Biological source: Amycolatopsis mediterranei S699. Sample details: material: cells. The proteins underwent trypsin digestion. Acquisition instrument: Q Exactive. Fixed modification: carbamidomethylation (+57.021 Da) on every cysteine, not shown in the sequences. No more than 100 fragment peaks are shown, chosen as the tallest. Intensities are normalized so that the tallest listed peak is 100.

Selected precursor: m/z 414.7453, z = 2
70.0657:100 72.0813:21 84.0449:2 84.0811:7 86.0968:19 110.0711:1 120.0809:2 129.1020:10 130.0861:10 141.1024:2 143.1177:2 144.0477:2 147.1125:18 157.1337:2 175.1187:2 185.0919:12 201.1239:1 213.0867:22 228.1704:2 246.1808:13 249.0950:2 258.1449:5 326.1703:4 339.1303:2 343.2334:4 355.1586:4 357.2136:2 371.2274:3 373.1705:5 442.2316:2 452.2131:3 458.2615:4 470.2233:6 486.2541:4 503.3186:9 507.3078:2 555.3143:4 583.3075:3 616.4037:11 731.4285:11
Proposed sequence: PDLSGIVK
ID confidence: confident, 99%
Alternative assignments: none
PTMs: none; Chemical formula: C37H65N9O12; Mass error: +0.9 ppm; Protein match: Phosphomannomutase/phosphoglucomutase (manB, A0A9R0P5H0)
Ions assigned: 70.07 immonium P, 213.09 b2, 72.08 immonium V, 86.10 immonium L/I, 147.11 y1, 246.18 y2, 185.09 a2, 731.43 y7, 616.40 y6, 129.10 y1-H2O, 130.09 y1-NH3, 503.32 y5, 84.08 immonium K-NH3, 470.22 b5, 258.14 internal-LSG, 373.17 internal-DLSG, 555.31 a6, 326.17 b3, 583.31 b6, 452.21 b5-H2O, 371.23 internal-LSGI, 357.21 y7-H2O++, 442.23 a5, 228.17 y2-H2O, 201.12 internal-LS